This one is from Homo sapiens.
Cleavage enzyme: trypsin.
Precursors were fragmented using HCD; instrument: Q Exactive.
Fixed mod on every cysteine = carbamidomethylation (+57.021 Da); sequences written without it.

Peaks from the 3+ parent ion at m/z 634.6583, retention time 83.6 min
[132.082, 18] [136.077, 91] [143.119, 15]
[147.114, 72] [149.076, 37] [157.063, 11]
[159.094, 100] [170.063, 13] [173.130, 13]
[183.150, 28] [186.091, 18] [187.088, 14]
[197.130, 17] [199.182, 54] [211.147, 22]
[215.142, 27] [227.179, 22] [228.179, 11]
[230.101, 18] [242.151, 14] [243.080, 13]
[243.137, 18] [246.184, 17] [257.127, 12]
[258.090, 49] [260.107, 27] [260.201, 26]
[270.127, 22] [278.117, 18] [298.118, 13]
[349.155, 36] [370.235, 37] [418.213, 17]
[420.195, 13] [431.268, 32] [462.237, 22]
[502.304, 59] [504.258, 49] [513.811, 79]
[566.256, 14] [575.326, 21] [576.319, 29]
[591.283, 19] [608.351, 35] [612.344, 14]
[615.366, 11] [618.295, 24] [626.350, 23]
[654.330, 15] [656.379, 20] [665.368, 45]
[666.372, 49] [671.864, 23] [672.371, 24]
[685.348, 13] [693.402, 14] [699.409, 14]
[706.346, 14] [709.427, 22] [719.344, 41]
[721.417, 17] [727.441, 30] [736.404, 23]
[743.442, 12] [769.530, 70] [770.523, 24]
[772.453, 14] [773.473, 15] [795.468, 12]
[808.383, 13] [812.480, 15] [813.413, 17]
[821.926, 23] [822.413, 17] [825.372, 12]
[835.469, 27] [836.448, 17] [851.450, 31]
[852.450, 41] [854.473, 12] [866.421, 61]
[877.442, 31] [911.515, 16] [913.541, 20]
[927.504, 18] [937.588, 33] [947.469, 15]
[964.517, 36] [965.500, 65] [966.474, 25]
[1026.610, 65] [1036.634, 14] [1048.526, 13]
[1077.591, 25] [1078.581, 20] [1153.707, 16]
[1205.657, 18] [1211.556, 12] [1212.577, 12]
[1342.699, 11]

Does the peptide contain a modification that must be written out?
None to report.

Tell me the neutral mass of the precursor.
Subtract 1.00728 from the m/z and multiply the result by 3: 1900.953 Da.

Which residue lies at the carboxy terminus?
Lysine, K.

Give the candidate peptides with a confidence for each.
MQNWHQLENLSNFIK (0.99)

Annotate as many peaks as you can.
y1 147.114 | imm W 159.094 | b2-NH3 243.080 | b2 260.107 | y2 260.201 | b5^2+ 349.155 | y5 608.351 | y11^2+ 671.864 | y11^2+ M+1 672.371 | y6 721.417 | y13-NH3^2+ 813.413 | y13^2+ 821.926 | y7 835.469 | y14-NH3^2+ 877.442 | y8-NH3 947.469 | y8 964.517 | y9 1077.591 | y10 1205.657 | y11 1342.699

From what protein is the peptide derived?
Calponin-2 (CNN2, Q99439), residues 79 to 93.

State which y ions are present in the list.
y1, y2, y5, y6, y7, y8, y9, y10, y11 and y13.